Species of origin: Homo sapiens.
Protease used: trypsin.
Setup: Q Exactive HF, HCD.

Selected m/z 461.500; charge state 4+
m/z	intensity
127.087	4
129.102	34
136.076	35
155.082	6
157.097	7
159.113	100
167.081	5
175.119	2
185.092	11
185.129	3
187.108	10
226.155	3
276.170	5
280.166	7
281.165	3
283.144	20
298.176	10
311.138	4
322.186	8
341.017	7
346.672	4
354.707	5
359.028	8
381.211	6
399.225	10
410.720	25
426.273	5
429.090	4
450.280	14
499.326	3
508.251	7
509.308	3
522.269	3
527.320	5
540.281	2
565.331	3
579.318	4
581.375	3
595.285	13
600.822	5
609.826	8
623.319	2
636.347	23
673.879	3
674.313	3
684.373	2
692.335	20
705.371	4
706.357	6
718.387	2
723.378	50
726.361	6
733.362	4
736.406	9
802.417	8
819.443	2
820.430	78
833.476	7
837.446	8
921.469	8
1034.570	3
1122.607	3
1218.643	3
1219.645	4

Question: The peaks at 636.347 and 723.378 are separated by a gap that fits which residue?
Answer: Gap 87.031: serine (S), residue mass 87.032.

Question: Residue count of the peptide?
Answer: 16 residues in total.

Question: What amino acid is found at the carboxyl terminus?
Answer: Lysine, written K.

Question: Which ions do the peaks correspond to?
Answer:
450.280 → y3
579.318 → y4
636.347 → y5
723.378 → y6
820.430 → y7
410.720 → y7 2+
921.469 → y8
1034.570 → y9
1218.643 → y11
609.826 → y11 2+
673.879 → y12 2+
187.108 → b2
129.102 → y1-H2O
281.165 → y4-H2O 2+
706.357 → y6-NH3
802.417 → y7-H2O
600.822 → y11-H2O 2+
159.113 → a2
157.097 → internal PS-CO
167.081 → internal PS-H2O
185.092 → internal PS
226.155 → internal KP
276.170 → internal FK
280.166 → internal PSL-H2O
283.144 → internal YF-CO
298.176 → internal PSL
311.138 → internal YF
399.225 → internal PSLT
426.273 → internal KPSL
136.076 → immonium Y
1219.645 → y11 isotope

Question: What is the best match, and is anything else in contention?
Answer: SVYFKPSLTPSGEFRK (99%)

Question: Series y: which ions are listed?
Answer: y3, y4, y5, y6, y7, y8, y9, y11 and y12.

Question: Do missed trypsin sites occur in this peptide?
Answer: 1 (after R15).